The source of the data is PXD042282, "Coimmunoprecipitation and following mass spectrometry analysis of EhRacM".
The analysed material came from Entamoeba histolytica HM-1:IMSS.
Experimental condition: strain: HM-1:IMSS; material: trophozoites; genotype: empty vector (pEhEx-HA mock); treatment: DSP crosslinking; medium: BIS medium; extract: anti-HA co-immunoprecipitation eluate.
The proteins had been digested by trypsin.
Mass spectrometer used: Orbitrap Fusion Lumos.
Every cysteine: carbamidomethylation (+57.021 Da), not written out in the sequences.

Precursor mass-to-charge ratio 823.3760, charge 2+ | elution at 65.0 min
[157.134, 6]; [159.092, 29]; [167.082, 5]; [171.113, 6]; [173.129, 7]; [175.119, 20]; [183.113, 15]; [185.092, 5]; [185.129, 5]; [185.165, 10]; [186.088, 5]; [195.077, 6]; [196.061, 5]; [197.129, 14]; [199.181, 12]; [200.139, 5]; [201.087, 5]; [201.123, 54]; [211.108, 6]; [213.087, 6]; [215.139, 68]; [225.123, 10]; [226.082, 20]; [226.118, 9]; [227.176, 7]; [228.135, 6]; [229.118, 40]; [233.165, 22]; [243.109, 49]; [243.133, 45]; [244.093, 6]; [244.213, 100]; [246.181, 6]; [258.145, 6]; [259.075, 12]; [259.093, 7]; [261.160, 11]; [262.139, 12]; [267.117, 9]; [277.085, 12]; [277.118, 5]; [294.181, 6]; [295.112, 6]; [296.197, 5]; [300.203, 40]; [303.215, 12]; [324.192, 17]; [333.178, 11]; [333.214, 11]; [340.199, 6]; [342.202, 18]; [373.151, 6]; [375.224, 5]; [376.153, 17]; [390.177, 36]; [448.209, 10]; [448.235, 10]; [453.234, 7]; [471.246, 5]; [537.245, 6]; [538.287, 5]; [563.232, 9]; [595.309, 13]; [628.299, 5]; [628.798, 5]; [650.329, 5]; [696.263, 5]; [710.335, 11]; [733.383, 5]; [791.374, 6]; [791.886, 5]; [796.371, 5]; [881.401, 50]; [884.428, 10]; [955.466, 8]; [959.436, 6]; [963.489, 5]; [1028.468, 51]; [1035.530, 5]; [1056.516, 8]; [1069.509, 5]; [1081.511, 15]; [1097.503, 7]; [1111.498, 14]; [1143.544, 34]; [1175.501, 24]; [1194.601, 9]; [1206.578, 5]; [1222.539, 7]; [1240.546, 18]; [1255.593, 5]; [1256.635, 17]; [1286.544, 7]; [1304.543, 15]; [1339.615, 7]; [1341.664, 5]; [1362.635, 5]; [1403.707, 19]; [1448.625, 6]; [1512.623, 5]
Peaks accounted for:
  215.139 a2
  225.123 b2-H2O
  243.133 b2
  246.181 y2
  324.192 b3-H2O
  333.214 y3
  342.202 b3
  376.153 internal VEM[Oxidation]
  448.235 y4
  453.234 b4-H2O
  471.246 b4
  595.309 y5
  710.335 y6
  791.374 precursor-CH4SO(2+)
  881.401 y8
  1028.468 y9
  1111.498 y10-CH4SO
  1175.501 y10
  1240.546 y11-CH4SO
  1286.544 y11-H2O
  1304.543 y11
  1339.615 y12-CH4SO
Hits:
1. EIVEM[Oxidation]FGNDFDSVK | very strong
Formula: C72H108N16O26S
Theoretical neutral mass: 1644.7341 Da
Precursor mass error: +2.0 ppm
Cleavages seen: 10 of 13
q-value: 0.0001
Source protein: Uncharacterized protein (EHI_013190, C4LX85)
Location: 592-605
Taxon: Entamoeba histolytica